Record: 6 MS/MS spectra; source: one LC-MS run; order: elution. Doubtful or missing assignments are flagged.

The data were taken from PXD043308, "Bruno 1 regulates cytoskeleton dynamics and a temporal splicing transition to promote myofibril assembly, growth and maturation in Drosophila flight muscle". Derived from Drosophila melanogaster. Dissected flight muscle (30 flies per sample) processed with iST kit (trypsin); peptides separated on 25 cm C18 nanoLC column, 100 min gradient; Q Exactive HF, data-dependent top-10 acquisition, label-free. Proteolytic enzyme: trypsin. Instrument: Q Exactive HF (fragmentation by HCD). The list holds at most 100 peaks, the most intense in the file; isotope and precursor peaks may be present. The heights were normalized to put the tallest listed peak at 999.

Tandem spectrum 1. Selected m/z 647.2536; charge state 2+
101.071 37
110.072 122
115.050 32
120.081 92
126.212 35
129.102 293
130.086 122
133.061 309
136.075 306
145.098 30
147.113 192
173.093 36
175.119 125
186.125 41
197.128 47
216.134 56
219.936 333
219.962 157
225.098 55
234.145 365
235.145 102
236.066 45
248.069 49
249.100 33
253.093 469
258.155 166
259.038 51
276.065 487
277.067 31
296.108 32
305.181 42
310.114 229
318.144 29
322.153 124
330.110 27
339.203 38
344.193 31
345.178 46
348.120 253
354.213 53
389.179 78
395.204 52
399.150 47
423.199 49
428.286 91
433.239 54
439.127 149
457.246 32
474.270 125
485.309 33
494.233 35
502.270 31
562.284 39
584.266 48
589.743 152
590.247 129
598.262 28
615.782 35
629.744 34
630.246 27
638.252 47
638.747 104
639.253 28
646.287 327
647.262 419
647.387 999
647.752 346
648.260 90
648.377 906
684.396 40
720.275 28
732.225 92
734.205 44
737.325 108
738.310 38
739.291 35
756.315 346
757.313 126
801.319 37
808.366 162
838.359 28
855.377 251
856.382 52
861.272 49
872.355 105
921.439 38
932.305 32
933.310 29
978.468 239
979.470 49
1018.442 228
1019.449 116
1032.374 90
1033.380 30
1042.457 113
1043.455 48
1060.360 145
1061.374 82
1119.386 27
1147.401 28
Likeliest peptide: DC(+57.02)YVGDEAQSK plus a sodium ion in place of a proton (+21.982 Da), site not determined, 90%
Protein match: Actin, larval muscle (Act79B, P02574); Neutral mass: 1292.493 Da
What each peak is: b2+ = 276.065, y2+ = 234.145, y7+ = 756.315, imm. Y = 136.075, y1-H2O+ = 129.102, y8+ = 855.377, y9+ = 1018.442, y1+ = 147.113, y10++ = 589.743, b3+ = 439.127, b9+ = 1060.360, y10++ isotope = 590.247, y7+ isotope = 757.313, y1-NH3+ = 130.086, y9+ isotope = 1019.449, p-NH3++ = 638.747, y2+ isotope = 235.145, b6+ = 732.225, a9+ = 1032.374, y2-H2O+ = 216.134, y4+ = 433.239, y8+ isotope = 856.382, a2+ = 248.069, b7+ = 861.272, p-H2O++ = 638.252, y3-NH3+ = 345.178, y5+ = 562.284, y7-H2O+ = 738.310, imm. Q = 101.071, y7-NH3+ = 739.291, b8+ = 932.305, b2+ isotope = 277.067, y3-H2O+ = 344.193, a9+ isotope = 1033.380, b8+ isotope = 933.310, b10+ = 1147.401, p-NH3++ isotope = 639.253, y8-NH3+ = 838.359

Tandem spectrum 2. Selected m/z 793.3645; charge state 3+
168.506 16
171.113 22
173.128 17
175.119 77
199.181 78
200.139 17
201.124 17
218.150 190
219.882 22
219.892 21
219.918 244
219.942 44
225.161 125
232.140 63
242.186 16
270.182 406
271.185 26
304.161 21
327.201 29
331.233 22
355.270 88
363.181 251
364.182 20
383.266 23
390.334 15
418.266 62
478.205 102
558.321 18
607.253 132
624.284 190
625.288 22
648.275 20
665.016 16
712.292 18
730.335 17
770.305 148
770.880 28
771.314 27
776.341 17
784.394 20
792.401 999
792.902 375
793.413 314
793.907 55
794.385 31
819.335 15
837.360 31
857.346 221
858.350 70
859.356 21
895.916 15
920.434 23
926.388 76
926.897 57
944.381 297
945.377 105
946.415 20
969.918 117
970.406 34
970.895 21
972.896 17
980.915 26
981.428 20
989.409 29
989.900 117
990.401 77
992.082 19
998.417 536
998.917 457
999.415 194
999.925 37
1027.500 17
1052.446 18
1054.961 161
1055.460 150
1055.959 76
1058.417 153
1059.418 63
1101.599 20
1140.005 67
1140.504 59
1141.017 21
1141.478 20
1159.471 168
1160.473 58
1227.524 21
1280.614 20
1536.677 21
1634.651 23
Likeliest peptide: VGLIGSCTNSSYEDM(+15.99)GRCASIAK, 90%
Calculated mass: 2377.0712 Da; Error: +0.2 ppm; Share of listed intensity explained: 36%; Protein match: Aconitate hydratase, mitochondrial (mAcon1, Q9VIE8); Neutral mass: 2377.072 Da
What each peak is: y19++ = 998.417, y19++ isotope = 998.917, b3+ = 270.182, y19++ 2nd isotope = 999.415, y2+ = 218.150, y20++ = 1054.961, y20++ isotope = 1055.460, y19-NH3++ = 989.900, a4+ = 355.270, y19-NH3++ isotope = 990.401, y17++ = 926.388, y20++ 2nd isotope = 1055.959, y22++ = 1140.005, y4+ = 418.266, y22++ isotope = 1140.504, y17++ isotope = 926.897, y19++ 3rd isotope = 999.925, y19-H2O++ = 989.409, b3+ isotope = 271.185, b19++ = 980.915, b4+ = 383.266, y3+ = 331.233, y2-NH3+ = 201.124, y2-H2O+ = 200.139, a3+ = 242.186

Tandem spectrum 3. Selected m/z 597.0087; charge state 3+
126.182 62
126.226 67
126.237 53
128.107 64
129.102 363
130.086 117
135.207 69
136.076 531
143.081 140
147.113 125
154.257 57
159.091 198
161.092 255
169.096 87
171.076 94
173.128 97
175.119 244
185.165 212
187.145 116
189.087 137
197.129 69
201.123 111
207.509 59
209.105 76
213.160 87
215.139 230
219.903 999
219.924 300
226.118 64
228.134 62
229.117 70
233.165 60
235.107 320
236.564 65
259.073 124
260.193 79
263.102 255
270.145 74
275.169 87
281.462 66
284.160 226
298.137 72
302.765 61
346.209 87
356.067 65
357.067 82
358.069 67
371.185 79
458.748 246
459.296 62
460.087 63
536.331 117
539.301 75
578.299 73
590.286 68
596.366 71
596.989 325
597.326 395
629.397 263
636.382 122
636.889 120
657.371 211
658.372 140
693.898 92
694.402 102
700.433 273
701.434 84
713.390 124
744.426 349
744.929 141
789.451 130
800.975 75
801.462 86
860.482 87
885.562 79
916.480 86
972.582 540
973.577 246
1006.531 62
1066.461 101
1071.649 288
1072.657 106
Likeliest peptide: STLTDSLVSK(+57.02)AGIIAGAK, 90%
Calculated mass: 1787.9993 Da; Error: +2.8 ppm; Share of listed intensity explained: 38%; Protein match: Eukaryotic translation elongation factor 2 (eEF2, P13060); Neutral mass: 1788.004 Da
What each peak is: y10+ = 972.582, y1-H2O+ = 129.102, y15++ = 744.426, y11+ = 1071.649, y8+ = 700.433, y7+ = 629.397, a2+ = 161.092, y10+ isotope = 973.577, b3-H2O+ = 284.160, y15++ isotope = 744.929, b2+ = 189.087, y1+ = 147.113, b14-H2O++ = 713.390, y13++ = 636.382, y13++ isotope = 636.889, y1-NH3+ = 130.086, y11++ = 536.331, y2-NH3+ = 201.123, y11+ isotope = 1072.657, y14++ isotope = 694.402, b2-H2O+ = 171.076, y14++ = 693.898, y4+ = 346.209, y3+ = 275.169, y8+ isotope = 701.434, y9+ = 885.562, y16++ = 800.975, y5+ = 459.296

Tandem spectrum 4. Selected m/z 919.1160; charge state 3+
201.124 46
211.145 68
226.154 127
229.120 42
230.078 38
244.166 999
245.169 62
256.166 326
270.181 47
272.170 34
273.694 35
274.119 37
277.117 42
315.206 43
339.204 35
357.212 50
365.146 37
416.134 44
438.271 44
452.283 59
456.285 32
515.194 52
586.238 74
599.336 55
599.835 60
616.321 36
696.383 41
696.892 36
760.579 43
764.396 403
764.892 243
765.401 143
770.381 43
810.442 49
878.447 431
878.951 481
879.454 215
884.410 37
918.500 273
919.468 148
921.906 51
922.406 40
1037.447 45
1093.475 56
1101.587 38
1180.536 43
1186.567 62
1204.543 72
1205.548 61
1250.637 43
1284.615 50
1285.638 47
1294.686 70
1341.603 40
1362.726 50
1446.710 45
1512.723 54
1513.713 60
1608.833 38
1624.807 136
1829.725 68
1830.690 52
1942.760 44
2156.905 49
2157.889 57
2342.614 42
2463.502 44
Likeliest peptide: GVVVTILDDGLESDHPDIQDNYDPK at M+1, 85%
Calculated mass: 2753.3032 Da; Share of listed intensity explained: 29%; Protein match: Furin-like protease 1, isoforms 1/1-X/2 (Fur1, P26016); Neutral mass: 2754.326 Da (M+1 peak)
What each peak is: y2+ = 244.166, b3+ = 256.166, y2-H2O+ = 226.154, y10+ = 1204.543, y2+ isotope = 245.169, y10+ isotope = 1205.548, y19++ = 1093.475, y16++ = 921.906, b5-H2O+ = 438.271, y16++ isotope = 922.406, y11+ = 1341.603, b5+ = 456.285

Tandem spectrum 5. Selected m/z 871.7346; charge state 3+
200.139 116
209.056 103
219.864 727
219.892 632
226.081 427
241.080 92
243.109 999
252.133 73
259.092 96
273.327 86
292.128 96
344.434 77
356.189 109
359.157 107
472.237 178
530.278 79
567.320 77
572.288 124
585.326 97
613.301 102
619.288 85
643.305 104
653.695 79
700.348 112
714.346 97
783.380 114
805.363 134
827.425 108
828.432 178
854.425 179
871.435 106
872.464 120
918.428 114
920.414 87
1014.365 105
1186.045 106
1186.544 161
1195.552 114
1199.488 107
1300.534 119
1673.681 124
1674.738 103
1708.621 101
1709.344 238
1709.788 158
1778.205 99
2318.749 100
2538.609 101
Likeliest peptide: NQIDTAALIEMLTGKGEEEEEEAA with a sodium ion in place of a proton (+21.982 Da); the site is not settled, 40%
Neutral mass: 2612.182 Da
What each peak is: b2+ = 243.109, b2-NH3+ = 226.081, y22++ isotope = 1186.544, y15+ = 1673.681, y12+ = 1300.534, b3+ = 356.189, b8+ = 827.425, internal DTAA = 359.157, y11+ = 1199.488, y22++ = 1186.045, y9+ = 1014.365, b6+ = 643.305, b7+ = 714.346

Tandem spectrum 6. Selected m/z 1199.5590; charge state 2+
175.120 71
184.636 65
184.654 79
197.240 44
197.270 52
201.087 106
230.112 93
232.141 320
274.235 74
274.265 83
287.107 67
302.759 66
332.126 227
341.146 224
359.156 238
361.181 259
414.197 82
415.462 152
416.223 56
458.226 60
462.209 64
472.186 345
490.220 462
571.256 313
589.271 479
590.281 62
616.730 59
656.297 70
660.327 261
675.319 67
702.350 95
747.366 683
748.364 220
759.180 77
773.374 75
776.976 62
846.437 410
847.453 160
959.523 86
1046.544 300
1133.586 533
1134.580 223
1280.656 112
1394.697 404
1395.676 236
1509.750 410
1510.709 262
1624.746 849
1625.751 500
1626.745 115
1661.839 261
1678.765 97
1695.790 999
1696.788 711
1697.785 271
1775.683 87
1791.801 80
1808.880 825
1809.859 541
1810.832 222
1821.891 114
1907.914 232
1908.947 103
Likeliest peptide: SAAEMVLADDNFSSIVSAVEEGR at M+1, 80% or SAAEMVLADDN(+0.98)FSSIVSAVEEGR, 10%
A deamidated peptide is hard to tell from a heavier isotope of the unmodified one.
Protein match: Calcium-transporting ATPase sarcoplasmic/endoplasmic reticulum type (SERCA, P22700); Neutral mass: 2397.103 Da (M+1 peak)
What each peak is (top candidate): y16+ = 1695.790, y15+ = 1624.746, y17+ = 1808.880, y16+ isotope = 1696.788, y7+ = 747.366, y11+ = 1133.586, y15+ isotope = 1625.751, b6+ = 589.271, y4+ = 490.220, y8+ = 846.437, y14+ = 1509.750, y13+ = 1394.697, b5-H2O+ = 472.186, y2+ = 232.141, b6-H2O+ = 571.256, y10+ = 1046.544, y16+ 2nd isotope = 1697.785, y6+ = 660.327, y3+ = 361.181, b4+ = 359.156, b19+ = 1907.914, internal AEM = 332.126, b4-H2O+ = 341.146, y11+ isotope = 1134.580, y7+ isotope = 748.364, y15+ 2nd isotope = 1626.745, y12+ = 1280.656, internal AE = 201.087, y16-NH3+ = 1678.765, b7+ = 702.350, b3+ = 230.112, y9+ = 959.523, b18-NH3+ = 1791.801, y1+ = 175.120